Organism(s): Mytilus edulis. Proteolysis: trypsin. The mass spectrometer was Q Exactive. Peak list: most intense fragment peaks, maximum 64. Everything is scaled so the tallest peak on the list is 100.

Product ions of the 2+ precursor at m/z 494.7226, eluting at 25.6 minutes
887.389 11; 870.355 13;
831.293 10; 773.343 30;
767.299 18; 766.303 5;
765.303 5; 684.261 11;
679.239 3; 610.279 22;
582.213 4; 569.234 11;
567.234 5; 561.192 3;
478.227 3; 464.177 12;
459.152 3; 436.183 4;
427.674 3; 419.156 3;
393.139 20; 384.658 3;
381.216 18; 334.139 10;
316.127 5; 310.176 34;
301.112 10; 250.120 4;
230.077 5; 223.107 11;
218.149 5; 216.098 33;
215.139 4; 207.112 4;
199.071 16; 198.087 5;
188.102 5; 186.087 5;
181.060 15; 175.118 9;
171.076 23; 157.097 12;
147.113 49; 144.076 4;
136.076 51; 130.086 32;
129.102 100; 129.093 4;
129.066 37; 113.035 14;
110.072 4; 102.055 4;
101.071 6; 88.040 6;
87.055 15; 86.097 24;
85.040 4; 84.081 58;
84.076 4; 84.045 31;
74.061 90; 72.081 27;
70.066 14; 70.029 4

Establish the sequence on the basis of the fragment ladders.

The precursor m/z of 494.7226 at charge 2+ translates to a neutral mass of 987.431 Da.

y series, read from the C-terminus, beginning at water plus a proton (19.018):
y1 147.113: +128.095 = K
y2 310.176: +163.063 = Y
y3 381.216: +71.040 = A
y5 610.279: +229.063 = a gap (could be D + N, in either order)
y6 773.343: +163.064 = Y
y7 887.389: +114.046 = N
MH+ exceeds the last y ion by 101.05, corresponding to T

That gives TNY<229.063>AYK; these steps do not settle the rest.

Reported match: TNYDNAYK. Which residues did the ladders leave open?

229.063: DN, 229.070 by calculation
Total: 987.430 Da calculated, 987.431 Da from the precursor.

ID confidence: 99%
Peaks accounted for: 147.113 [y1], 310.176 [y2], 381.216 [y3], 610.279 [y5], 773.343 [y6], 887.389 [y7], 216.098 [b2], 129.102 [y1-H2O], 130.086 [y1-NH3], 478.227 [y4-NH3], 870.355 [y7-NH3], 198.087 [b2-H2O], 199.071 [b2-NH3], 74.061 [a1], 188.102 [a2], 186.087 [int. NA], 230.077 [int. DN], 301.112 [int. DNA], 393.139 [int. NYD], 464.177 [int. YDNA], 84.081 [immonium K-NH3], 87.055 [immonium N], 88.040 [immonium D], 136.076 [immonium Y]